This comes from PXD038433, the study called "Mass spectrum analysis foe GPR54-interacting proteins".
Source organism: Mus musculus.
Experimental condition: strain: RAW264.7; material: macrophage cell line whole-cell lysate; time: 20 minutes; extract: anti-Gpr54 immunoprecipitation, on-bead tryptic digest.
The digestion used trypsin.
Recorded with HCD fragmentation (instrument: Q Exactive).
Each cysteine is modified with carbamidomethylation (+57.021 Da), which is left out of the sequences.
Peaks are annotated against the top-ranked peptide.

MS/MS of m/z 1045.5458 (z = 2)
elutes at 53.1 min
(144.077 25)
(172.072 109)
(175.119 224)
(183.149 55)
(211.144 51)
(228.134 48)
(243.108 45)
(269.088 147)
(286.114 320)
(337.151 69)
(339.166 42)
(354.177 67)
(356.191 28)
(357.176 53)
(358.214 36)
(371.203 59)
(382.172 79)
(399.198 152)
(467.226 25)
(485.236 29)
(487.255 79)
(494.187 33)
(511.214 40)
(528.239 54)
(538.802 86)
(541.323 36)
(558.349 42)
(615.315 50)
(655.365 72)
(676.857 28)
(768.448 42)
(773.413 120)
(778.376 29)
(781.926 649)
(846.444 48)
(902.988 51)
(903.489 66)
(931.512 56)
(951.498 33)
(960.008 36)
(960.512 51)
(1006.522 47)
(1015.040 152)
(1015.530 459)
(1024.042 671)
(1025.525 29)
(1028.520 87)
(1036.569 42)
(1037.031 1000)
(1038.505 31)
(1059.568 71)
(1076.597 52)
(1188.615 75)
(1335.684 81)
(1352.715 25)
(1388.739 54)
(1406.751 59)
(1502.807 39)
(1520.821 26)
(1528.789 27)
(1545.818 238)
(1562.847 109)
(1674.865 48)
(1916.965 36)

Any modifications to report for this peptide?
The answer is yes: carbamylation on the N-terminus.

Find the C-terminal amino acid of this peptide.
Arginine, R.

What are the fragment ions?
1037.031 is precursor-NH3++, 781.926 is y12++, 286.114 is b2, 1545.818 is y12-NH3, 175.119 is y1, 399.198 is b3, 269.088 is b2-NH3, 773.413 is y12-NH3++, 1562.847 is y12, 172.072 is b1, 538.802 is y8++, 1335.684 is y10-NH3, 382.172 is b3-NH3, 487.255 is int. EPLF, 1188.615 is y9-NH3, 655.365 is y5-NH3, 1059.568 is y8-NH3, 903.489 is y14++ iso1, 371.203 is a3, 931.512 is y7-NH3, 183.149 is int. PL-CO, 528.239 is b4, 357.176 is int. NLE, 1076.597 is y8, 211.144 is int. PL, 902.988 is y14++, 960.512 is y15++ iso1, 615.315 is int. PLFEQ, 846.444 is y13++, 228.134 is int. NL, 1674.865 is y13-NH3, 558.349 is y4, 339.166 is int. NLE-H2O, 768.448 is y6-NH3, 511.214 is b4-NH3, 541.323 is y4-NH3, 960.008 is y15++, 358.214 is int. PLF, 951.498 is y15-NH3++, 778.376 is int. PLFEQY, 676.857 is y10++, 1352.715 is y10, 144.077 is a1

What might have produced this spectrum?
(carb)-QNLEPLFEQYINNLRR - highly likely, 85%

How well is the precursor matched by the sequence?
That is an error of +3.1 ppm, since the calculated m/z is 1045.5425.